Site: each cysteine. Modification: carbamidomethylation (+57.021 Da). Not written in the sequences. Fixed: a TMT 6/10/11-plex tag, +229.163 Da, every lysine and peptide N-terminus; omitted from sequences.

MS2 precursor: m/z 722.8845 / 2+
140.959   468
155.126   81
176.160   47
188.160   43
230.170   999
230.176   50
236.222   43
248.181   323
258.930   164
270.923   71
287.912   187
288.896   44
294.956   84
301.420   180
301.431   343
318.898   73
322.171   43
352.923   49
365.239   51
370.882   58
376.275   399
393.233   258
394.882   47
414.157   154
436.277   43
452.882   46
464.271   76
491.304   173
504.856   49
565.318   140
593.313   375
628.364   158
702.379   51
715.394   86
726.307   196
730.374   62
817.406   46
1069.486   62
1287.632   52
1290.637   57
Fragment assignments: 230.170 intact tag, 365.239 a1, 376.275 y1, 393.233 b1, 436.277 a2, 464.271 b2, 491.304 y2, 565.318 a3, 593.313 b3, 628.364 y3, 702.379 a4, 715.394 y4, 730.374 b4, 817.406 b5, 1069.486 b7
Leading candidate: YAEHSHDK
Chance of being right: 0.99
Modifications: only the fixed ones
Calculated monoisotopic mass: 1443.7512 Da
Error: +2.2 ppm
Bond coverage: 7 of 7
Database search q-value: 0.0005
Observed mass: 1443.754 Da
Order not fixed by the main ion series: none

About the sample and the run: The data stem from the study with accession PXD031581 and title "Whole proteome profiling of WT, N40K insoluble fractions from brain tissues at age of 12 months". The sample was sourced from Mus musculus. Sample details: run type: fraction series; material: hippocampus; time: 12 months of age; extract: RIPA-insoluble fraction (8 M urea, 2% SDS); tmt mix: wild type and N40K transgenic; fraction: 32. The proteins underwent trypsin digestion. For these measurements the instrument was Q Exactive HF and fragmentation was done by HCD.